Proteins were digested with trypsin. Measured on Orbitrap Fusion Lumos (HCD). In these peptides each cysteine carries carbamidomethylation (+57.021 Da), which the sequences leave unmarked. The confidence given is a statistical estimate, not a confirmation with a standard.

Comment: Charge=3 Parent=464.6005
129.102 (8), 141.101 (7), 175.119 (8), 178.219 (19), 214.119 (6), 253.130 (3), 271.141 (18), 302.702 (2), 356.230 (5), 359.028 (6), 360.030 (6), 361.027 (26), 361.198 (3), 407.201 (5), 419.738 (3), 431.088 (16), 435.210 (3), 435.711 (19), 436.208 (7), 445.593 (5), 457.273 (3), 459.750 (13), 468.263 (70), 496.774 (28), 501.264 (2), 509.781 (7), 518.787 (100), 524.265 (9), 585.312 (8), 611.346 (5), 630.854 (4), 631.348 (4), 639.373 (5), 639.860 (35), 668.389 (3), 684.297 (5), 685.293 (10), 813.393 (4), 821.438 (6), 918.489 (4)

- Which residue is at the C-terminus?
  That is arginine (R).

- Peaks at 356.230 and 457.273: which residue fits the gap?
  Taking the difference yields 101.043, in agreement with threonine (T), residue mass 101.048.

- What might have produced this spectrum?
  {"LK(+114.04)TPPRPQGQR": "99%"}

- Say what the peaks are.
  m/z 175.119: y1+
m/z 356.230: b2+
m/z 419.738: y7++
m/z 457.273: b3+
m/z 459.750: y8-NH3++
m/z 468.263: y8++
m/z 509.781: y9-H2O++
m/z 518.787: y9++
m/z 585.312: y5+
m/z 630.854: y10-H2O++
m/z 631.348: y10-NH3++
m/z 639.860: y10++
m/z 821.438: y7-NH3+
m/z 918.489: y8-NH3+